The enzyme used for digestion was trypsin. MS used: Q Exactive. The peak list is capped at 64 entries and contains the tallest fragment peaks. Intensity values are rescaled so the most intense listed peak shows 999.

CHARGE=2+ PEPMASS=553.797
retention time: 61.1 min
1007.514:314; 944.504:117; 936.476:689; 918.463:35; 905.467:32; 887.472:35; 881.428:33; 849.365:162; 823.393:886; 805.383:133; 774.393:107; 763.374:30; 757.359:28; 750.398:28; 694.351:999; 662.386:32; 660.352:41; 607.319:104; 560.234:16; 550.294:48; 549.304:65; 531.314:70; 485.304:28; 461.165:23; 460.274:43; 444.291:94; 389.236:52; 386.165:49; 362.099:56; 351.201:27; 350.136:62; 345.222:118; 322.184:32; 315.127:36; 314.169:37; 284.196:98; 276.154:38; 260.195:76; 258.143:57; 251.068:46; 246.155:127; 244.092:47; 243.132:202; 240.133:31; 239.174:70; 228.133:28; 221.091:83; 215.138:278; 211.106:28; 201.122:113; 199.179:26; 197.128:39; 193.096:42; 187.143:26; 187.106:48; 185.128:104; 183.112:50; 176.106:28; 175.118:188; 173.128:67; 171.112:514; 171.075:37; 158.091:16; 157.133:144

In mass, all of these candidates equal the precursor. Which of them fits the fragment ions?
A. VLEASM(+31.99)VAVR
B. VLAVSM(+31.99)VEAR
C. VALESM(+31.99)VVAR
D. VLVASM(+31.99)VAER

C fits best. b and y ions matched in the spectrum: 6 for A, 5 for B, 11 for C and 2 for D.

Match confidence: 90%
Peaks accounted for: 157.133: int. AL-CO | 158.091: y1-NH3 | 171.112: b2 | 175.118: y1 | 185.128: int. AL | 215.138: int. LE-CO | 243.132: int. LE | 246.155: y2 | 251.068: int. SM(+31.99) | 284.196: b3 | 314.169: int. ALE | 345.222: y3 | 350.136: int. SM(+31.99)V | 444.291: y4 | 607.319: y5 | 694.351: y6 | 805.383: y7-H2O | 823.393: y7 | 918.463: y8-H2O | 936.476: y8 | 1007.514: y9